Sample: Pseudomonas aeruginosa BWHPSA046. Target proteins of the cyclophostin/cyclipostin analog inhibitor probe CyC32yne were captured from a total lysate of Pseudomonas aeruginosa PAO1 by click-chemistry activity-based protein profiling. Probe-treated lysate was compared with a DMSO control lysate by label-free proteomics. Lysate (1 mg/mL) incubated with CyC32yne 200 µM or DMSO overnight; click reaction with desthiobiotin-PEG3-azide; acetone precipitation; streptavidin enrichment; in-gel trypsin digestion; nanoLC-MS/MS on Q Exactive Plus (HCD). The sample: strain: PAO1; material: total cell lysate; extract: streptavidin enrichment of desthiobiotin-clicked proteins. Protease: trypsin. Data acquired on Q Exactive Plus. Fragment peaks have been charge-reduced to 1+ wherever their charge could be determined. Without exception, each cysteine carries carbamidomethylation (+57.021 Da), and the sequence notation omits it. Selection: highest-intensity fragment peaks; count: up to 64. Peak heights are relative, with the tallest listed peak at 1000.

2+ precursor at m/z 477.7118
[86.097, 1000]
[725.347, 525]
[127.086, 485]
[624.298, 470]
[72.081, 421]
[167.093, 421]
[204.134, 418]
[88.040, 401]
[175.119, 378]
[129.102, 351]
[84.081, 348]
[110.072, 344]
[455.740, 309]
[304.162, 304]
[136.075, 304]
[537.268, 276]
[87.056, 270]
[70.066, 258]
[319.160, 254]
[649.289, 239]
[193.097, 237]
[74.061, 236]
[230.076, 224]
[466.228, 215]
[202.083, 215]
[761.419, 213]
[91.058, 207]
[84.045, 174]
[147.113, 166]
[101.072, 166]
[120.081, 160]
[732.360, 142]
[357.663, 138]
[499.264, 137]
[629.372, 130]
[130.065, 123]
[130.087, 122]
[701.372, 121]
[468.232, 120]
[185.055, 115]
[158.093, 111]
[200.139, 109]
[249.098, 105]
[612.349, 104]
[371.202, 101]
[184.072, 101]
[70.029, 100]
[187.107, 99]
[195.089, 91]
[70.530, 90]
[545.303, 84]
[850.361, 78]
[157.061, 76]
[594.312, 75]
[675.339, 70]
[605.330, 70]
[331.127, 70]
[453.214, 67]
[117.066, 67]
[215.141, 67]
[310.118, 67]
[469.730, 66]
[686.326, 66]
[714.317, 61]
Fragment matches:
mz,ion
74.061,imm T
84.081,imm K-NH3
87.056,a1
88.040,imm D
120.081,imm F
129.102,y1-H2O
130.087,y1-NH3
147.113,y1
187.107,y2-NH3
202.083,a2
204.134,y2
230.076,b2
319.160,y3
331.127,b3
466.228,y4
537.268,y5
624.298,y6
725.347,y7
Putative peptide: NDTSAFDGK (almost certain)
Mods: none; Chemical formula: C39H59N11O17; Calculated mass: 953.4090 Da; Precursor mass error: +0.0 ppm; Explained intensity: 37%; From protein: Phosphoribosylaminoimidazole-succinocarboxamide synthase (purC, Q9I4W0); Protein positions: 30-38; Protein's organism: Pseudomonas aeruginosa; Neutral mass: 953.409 Da; Residues the ladder does not order: N1-D2